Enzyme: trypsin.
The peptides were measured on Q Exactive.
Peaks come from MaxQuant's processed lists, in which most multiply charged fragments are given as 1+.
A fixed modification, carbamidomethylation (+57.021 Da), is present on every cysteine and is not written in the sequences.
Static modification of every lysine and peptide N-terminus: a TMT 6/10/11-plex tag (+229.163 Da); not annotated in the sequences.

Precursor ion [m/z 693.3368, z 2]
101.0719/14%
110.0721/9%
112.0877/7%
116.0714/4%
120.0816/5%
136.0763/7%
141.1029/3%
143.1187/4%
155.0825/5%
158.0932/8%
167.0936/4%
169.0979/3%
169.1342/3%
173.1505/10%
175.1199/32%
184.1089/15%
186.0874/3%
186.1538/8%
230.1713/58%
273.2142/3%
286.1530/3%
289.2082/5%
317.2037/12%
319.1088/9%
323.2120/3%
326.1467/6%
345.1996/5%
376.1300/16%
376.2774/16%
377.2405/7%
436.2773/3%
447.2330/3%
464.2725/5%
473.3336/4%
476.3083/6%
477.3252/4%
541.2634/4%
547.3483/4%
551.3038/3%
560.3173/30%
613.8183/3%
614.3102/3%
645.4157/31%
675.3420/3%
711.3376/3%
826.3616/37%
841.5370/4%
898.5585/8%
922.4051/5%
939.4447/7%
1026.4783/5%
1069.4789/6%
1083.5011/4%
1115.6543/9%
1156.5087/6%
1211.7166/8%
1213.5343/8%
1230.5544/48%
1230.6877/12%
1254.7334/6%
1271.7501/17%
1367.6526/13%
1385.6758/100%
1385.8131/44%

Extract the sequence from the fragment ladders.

The 2+ precursor ion, m/z 693.3368, has neutral mass 1384.659 Da.

From a start of water plus a proton (19.018), the y ions read from the C-terminal end:
y1 175.1199: +156.1021 = R
y ion 447.2330: +272.1131 = an open gap
y ion 560.3173: +113.0843 = L/I
y ion 675.3420: +115.0247 = D
y ion 922.4051: +247.0631 = a gap consistent with C(+57.02) + S
y ion 1069.4789: +147.0738 = F
Step from the last y ion to MH+: 316.19 = S with the terminal +229.16

b ions read from the N-terminal end; the starting point is a proton (1.007):
b1 317.2037: +316.1964 = S with the terminal +229.16
b2 464.2725: +147.0688 = F
b3 551.3038: +87.0313 = S
b4 711.3376: +160.0338 = C(+57.02)
b5 826.3616: +115.0240 = D
b6 939.4447: +113.0831 = L/I
b7 1026.4783: +87.0336 = S
b8 1083.5011: +57.0228 = G
From the last b ion to the whole peptide (MH+ - H2O): 284.15 = a gap consistent with Q + R

Between the cleavages of b 1083.5011 and y 175.1199, by the precursor mass: 128.05 = Q

The match is the peptide SFSCDLSGQR. Its calculated mass is 1384.661 Da. Telling L from I takes more than these masses.

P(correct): 99%
Peak identities: 101.0719 = immonium Q, 112.0877 = immonium R-NH3, 120.0816 = immonium F, 158.0932 = y1-NH3+, 175.1199 = y1+, 230.1713 = whole tag, 286.1530 = y2-NH3+, 289.2082 = a1+, 317.2037 = b1+, 436.2773 = a2+, 447.2330 = y4+, 464.2725 = b2+, 551.3038 = b3+, 560.3173 = y5+, 675.3420 = y6+, 711.3376 = b4+, 826.3616 = b5+, 922.4051 = y8+, 939.4447 = b6+, 1026.4783 = b7+, 1069.4789 = y9+, 1083.5011 = b8+, 1385.6758 = p+